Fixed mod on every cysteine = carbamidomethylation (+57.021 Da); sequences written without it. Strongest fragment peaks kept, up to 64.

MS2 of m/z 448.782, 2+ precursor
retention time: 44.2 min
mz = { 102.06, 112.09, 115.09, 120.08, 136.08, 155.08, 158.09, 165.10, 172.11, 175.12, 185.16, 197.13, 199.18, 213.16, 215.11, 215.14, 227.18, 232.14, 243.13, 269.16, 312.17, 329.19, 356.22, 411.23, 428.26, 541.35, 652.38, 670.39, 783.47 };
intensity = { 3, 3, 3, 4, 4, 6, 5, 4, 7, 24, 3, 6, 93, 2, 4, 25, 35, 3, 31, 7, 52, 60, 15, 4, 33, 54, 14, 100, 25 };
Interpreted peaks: y1 (175.12), y2 (232.14), y3 (329.19), y4 (428.26), y5 (541.35), y6 (670.39), y7 (783.47), b2 (227.18), b3 (356.22), y1-NH3 (158.09), y2-NH3 (215.11), y3-NH3 (312.17), y4-NH3 (411.23), y6-H2O (652.38), a2 (199.18), PG internal (155.08), IV-CO internal (185.16), VP internal (197.13), IV internal (213.16), LE-CO internal (215.14), LE internal (243.13), imm(E) (102.06), imm(R-NH3) (112.09)
Possible peptides:
1. ILEIVPGR (0.99)
Modified residues: none
Monoisotopic mass: 895.5491 Da
Matched intensity: 95%
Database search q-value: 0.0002
Neutral mass: 895.549 Da
Order not shown by the fragments: none

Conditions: The sample is from Synechococcus elongatus PCC 7942 = FACHB-805. Recorded for this sample: strain: PCC 7942; material: isolated thylakoid membranes; genotype: wild type; medium: BG11; treatment: growth light (40 µmol photons m-2 s-1); time: 14 days. The digestion used trypsin. Spectrometer: Q Exactive.